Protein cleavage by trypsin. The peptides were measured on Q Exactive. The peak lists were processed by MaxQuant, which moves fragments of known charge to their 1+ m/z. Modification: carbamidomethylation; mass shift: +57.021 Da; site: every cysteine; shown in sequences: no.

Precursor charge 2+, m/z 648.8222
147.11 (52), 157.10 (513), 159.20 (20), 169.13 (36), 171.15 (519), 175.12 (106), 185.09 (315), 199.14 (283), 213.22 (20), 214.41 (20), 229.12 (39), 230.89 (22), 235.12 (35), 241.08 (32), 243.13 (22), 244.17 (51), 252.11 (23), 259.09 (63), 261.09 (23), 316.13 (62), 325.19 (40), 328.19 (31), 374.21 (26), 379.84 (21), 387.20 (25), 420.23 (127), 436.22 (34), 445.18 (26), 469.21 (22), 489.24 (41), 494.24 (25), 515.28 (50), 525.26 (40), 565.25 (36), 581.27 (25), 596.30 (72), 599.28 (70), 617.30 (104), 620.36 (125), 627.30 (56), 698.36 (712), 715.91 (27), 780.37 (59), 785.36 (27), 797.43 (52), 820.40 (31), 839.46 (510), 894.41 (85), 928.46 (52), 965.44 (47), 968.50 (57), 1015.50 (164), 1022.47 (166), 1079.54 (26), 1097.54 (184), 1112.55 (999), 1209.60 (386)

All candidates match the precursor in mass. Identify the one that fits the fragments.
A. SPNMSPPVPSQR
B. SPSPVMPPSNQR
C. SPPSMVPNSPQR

Choice C, SPPSMVPNSPQR.

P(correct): 0.99
Assignments:
157.10  a2
175.12  y1
185.09  b2
316.13  int(PSM)
581.27  b6-H2O
596.30  y11-H2O++
599.28  b6
698.36  y6
797.43  y7
928.46  y8
1015.50  y9
1112.55  y10
1209.60  y11